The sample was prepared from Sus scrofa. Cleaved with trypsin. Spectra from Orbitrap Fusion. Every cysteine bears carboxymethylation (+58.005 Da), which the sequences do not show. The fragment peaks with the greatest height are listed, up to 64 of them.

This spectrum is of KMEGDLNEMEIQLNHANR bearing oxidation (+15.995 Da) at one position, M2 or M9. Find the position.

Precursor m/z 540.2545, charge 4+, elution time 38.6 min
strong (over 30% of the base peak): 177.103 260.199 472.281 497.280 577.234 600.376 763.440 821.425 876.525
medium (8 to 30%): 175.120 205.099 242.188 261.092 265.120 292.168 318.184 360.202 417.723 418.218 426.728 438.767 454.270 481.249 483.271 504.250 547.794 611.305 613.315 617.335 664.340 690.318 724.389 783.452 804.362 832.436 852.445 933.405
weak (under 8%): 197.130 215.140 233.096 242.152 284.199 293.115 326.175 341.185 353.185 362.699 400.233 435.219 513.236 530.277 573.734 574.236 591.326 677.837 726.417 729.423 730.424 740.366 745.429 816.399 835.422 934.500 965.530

The site turns out to be M2: KM[+15.9949]EGDLNEMEIQLNHANR. The site that agrees with b5 at 577.234, y10^2 at 613.315 and b6 at 690.318 is M2 and not M9.

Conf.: 99%
Peak annotations: 175.120 -> y1, 360.202 -> y3, 611.305 -> y5, 724.389 -> y6, 362.699 -> y6^2, 852.445 -> y7, 426.728 -> y7^2, 965.530 -> y8, 483.271 -> y8^2, 547.794 -> y9^2, 613.315 -> y10^2, 677.837 -> y11^2, 577.234 -> b5, 690.318 -> b6, 804.362 -> b7, 933.405 -> b8, 835.422 -> y7-NH3, 418.218 -> y7-NH3^2, 341.185 -> b3-CH4SO, 513.236 -> b5-CH4SO, 740.366 -> b7-CH4SO
Another precursor seems to contribute: GFIYKPDLK, charge 2, m/z 540.81; its peaks: 205.099 -> b2, 260.199 -> y2, 318.184 -> b3, 472.281 -> y4, 481.249 -> b4, 600.376 -> y5, 763.440 -> y6, 821.425 -> b7, 876.525 -> y7